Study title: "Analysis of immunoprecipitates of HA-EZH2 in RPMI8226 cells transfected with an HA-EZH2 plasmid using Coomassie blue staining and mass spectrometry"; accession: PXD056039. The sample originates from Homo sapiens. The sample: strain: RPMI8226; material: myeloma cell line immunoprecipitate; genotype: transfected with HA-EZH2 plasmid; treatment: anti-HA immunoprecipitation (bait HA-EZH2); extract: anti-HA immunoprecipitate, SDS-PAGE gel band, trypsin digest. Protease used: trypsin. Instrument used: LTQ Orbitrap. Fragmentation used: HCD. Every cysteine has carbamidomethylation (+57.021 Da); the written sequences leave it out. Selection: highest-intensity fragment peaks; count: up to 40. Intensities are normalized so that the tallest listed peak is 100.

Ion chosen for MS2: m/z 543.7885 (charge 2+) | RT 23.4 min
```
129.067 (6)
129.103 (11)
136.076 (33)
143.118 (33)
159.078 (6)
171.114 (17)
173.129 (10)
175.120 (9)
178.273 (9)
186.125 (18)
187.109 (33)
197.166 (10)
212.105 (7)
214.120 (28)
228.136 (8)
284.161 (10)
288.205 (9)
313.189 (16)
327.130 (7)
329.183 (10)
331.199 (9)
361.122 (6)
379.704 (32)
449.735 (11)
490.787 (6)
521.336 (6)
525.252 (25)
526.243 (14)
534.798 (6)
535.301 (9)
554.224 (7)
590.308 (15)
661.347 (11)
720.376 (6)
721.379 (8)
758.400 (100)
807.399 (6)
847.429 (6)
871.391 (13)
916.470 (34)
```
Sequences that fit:
1. AVGTPAGGGFPR, probability 0.99
Molecular formula: C48H75N15O14
Intensity explained: 47%
Bond coverage: 6 of 11
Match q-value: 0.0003
Protein match: mRNA decay activator protein ZFP36L1 (ZFP36L1, Q07352)
Matched peaks:
```
129.067 (6) <internal AG>
129.103 (11) <unknown>
136.076 (33) <unknown>
143.118 (33) <a2>
159.078 (6) <internal GT>
171.114 (17) <b2>
173.129 (10) <unknown>
175.120 (9) <y1>
178.273 (9) <unknown>
186.125 (18) <unknown>
187.109 (33) <unknown>
197.166 (10) <unknown>
212.105 (7) <unknown>
214.120 (28) <unknown>
228.136 (8) <b3>
284.161 (10) <unknown>
288.205 (9) <unknown>
313.189 (16) <unknown>
327.130 (7) <unknown>
329.183 (10) <b4>
331.199 (9) <unknown>
361.122 (6) <unknown>
379.704 (32) <y8++>
449.735 (11) <y10-H2O++>
490.787 (6) <unknown>
521.336 (6) <unknown>
525.252 (25) <unknown>
526.243 (14) <unknown>
534.798 (6) <unknown>
535.301 (9) <unknown>
554.224 (7) <unknown>
590.308 (15) <y6>
661.347 (11) <y7>
720.376 (6) <unknown>
721.379 (8) <unknown>
758.400 (100) <y8>
807.399 (6) <unknown>
847.429 (6) <unknown>
871.391 (13) <unknown>
916.470 (34) <y10>
```